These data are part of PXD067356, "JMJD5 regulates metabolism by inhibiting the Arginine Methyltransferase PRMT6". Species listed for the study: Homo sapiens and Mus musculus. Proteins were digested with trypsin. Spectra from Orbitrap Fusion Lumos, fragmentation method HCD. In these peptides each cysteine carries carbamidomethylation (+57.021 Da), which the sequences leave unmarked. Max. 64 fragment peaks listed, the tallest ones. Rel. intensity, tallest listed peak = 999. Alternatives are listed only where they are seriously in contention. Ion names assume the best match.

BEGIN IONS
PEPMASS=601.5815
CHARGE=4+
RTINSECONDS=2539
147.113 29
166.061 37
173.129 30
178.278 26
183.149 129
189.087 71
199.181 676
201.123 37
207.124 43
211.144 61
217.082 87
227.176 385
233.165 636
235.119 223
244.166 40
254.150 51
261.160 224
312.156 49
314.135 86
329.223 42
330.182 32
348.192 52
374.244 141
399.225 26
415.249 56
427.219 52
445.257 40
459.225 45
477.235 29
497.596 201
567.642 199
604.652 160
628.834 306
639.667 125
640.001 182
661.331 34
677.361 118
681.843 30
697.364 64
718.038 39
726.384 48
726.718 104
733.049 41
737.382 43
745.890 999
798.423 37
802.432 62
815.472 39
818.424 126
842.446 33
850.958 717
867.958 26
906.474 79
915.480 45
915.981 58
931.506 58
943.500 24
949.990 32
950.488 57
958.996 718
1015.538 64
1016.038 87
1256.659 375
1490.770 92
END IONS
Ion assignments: {"y1": 147.113, "int. IS-CO": 173.129, "int. PI-CO": 183.149, "int. SE-CO": 189.087, "a2": 199.181, "int. IS": 201.123, "int. PH-CO": 207.124, "int. PI": 211.144, "int. SE": 217.082, "b2": 227.176, "int. LF-CO": 233.165, "int. PH": 235.119, "int. LF": 261.160, "int. SEP": 314.135, "int. FIS-H2O": 330.182, "int. FIS": 348.192, "b3": 374.244, "y7 2+": 415.249, "int. ISEP": 427.219, "int. PIPH": 445.257, "int. FISE": 477.235, "y13 3+": 497.596, "y15 3+": 567.642, "y11 2+": 628.834, "y17 3+": 639.667, "y17 3+ isotope": 640.001, "y18 3+": 677.361, "y12 2+": 697.364, "y19 3+": 726.384, "y19 3+ isotope": 726.718, "y13-NH3 2+": 737.382, "y13 2+": 745.890, "y14 2+": 802.432, "y15-NH3 2+": 842.446, "y15 2+": 850.958, "y16-H2O 2+": 906.474, "y16 2+": 915.480, "y16 2+ isotope": 915.981, "y17-H2O 2+": 949.990, "y17-NH3 2+": 950.488, "y17 2+": 958.996, "y18 2+": 1015.538, "y18 2+ isotope": 1016.038, "y11": 1256.659, "y13": 1490.770}
Suggested sequence: LLFISEPIPHPSNELRGLNEK
Reliability: 99%
Other contenders: none
Modified residues: none | Chemical formula: C109H175N29O32 | Mass error: +0.5 ppm | Backbone bonds with an ion: 11 of 20 | Protein match: Protein DBF4 homolog A (DBF4, Q9UBU7) | Residues: 409-429 | Species: Homo sapiens | Neutral mass: 2402.297 Da | Stretches of unproven order: P11-E14, L15-E20